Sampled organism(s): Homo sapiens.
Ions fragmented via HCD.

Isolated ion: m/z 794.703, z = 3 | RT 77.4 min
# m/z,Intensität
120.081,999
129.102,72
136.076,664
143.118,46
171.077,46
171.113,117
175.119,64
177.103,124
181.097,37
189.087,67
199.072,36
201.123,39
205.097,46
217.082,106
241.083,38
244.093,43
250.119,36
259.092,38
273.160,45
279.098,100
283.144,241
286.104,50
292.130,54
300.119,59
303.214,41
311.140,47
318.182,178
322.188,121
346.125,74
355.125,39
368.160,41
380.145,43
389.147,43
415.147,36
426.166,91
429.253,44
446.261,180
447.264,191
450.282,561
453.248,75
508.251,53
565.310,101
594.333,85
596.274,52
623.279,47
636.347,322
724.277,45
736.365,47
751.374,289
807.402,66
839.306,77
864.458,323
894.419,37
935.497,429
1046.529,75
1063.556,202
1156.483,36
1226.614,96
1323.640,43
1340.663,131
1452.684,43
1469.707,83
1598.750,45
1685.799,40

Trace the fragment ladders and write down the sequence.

The 3+ precursor ion, m/z 794.703, has neutral mass 2381.087 Da.

The y series goes from the C-terminus, and its starting value is water plus a proton (19.018):
y2 303.214: +284.196 = a gap that may be K + R (this step gives no order)
y3 450.282: +147.068 = F
y4 565.310: +115.028 = D
y5 636.347: +71.037 = A
y6 751.374: +115.027 = D
y7 864.458: +113.084 = L/I
y8 935.497: +71.039 = A
y9 1063.556: +128.059 = Q
y10 1226.614: +163.058 = Y
y11 1340.663: +114.049 = N
y12 1469.707: +129.044 = E
y13 1598.750: +129.043 = E
Mass difference, last y ion to MH+: 783.34 = residues not identified by this step

b ions in order from the N-terminus, measured from a proton (1.007):
b2 171.113: +170.106 = a gap that may be A + V, or G + L/I (this step gives no order)
b3 318.182: +147.069 = F
b5 596.274: +278.092 = a gap that may be D + Y, or F + M, or M + M(+15.99) (this step gives no order)
b? 1156.483: +560.209 = residues not identified by this step

The complement of y 1598.750 lies 188.08 from b 596.274: a gap that may be G + M, or S + T (this step gives no order)

These singly charged ions give only part of the sequence: {170.106}F{278.092}{188.08}EENYQALDADF{284.196}. Leu and Ile weigh the same, so both are written L.

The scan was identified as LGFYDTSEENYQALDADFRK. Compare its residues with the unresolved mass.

170.106 = LG (calculated 170.106)
278.092 = YD (calculated 278.090)
188.08 = TS (calculated 188.080)
284.196 = RK (calculated 284.196)
Peptide mass: 2381.081 Da (calculated).

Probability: 99%
Identified fragments:
| m/z | ion |
|---|---|
| 303.214 | y2 |
| 450.282 | y3 |
| 565.310 | y4 |
| 636.347 | y5 |
| 751.374 | y6 |
| 864.458 | y7 |
| 935.497 | y8 |
| 1063.556 | y9 |
| 1226.614 | y10 |
| 1340.663 | y11 |
| 1469.707 | y12 |
| 1598.750 | y13 |
| 171.113 | b2 |
| 318.182 | b3 |
| 596.274 | b5 |
| 1156.483 | b10 |
| 129.102 | y1-H2O |
| 1046.529 | y9-NH3 |
| 1323.640 | y11-NH3 |
| 1452.684 | y12-NH3 |
| 143.118 | a2 |
| 171.077 | TS-H2O internal |
| 177.103 | GF-CO internal |
| 189.087 | TS internal |
| 199.072 | DT-H2O internal |
| 205.097 | GF internal |
| 217.082 | DT internal |
| 241.083 | EE-H2O internal |
| 244.093 | EN internal |
| 259.092 | EE internal |
| 279.098 | YD internal |
| 283.144 | FY-CO internal |
| 292.130 | YQ internal |
| 311.140 | FY internal |
| 346.125 | SEE internal |
| 368.160 | GFY internal |
| 380.145 | YDT internal |
| 426.166 | FYD internal |
| 120.081 | immonium F |
| 136.076 | immonium Y |